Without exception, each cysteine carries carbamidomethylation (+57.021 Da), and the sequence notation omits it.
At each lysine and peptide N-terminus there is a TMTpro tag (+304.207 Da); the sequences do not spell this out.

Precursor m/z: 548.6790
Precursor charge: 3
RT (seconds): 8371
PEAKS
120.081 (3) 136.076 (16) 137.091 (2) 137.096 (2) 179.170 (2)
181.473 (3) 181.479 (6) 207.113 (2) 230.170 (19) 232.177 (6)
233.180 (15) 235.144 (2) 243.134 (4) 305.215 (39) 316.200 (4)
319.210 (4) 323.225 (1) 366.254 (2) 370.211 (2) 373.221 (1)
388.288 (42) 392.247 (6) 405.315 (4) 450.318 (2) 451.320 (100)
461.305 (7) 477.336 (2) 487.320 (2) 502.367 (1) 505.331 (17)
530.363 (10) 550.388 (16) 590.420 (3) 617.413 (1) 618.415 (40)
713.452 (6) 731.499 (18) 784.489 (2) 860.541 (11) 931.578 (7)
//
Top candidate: SLLLEAYVK (high, 99%)
Modifications: only the fixed ones
Elemental formula: C65[13C]14H132N12[15N]4O20
Share of listed intensity explained: 67%
Measured neutral mass: 1643.015 Da
Order taken from the database: none
Explained peaks: 136.076 (Y immonium) | 243.134 (LE internal) | 305.215 (tag ion) | 392.247 (b1) | 451.320 (y1) | 477.336 (a2) | 487.320 (b2-H2O) | 505.331 (b2) | 550.388 (y2) | 590.420 (a3) | 618.415 (b3) | 713.452 (y3) | 731.499 (b4) | 784.489 (y4) | 860.541 (b5) | 931.578 (b6)

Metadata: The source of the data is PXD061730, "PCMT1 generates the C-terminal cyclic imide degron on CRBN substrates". Species in the dataset: Homo sapiens and Mus musculus. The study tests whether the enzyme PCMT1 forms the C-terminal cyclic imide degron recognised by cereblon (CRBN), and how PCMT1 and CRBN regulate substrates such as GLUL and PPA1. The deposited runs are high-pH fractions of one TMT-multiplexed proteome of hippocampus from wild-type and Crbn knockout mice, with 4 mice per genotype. Conditions of this sample: run type: fraction series; material: hippocampus; tmt channels: wild type and Crbn knockout mice (4 each); fraction: 4. Protein digestion was performed with trypsin. Note that the data were acquired on Orbitrap Eclipse with HCD fragmentation.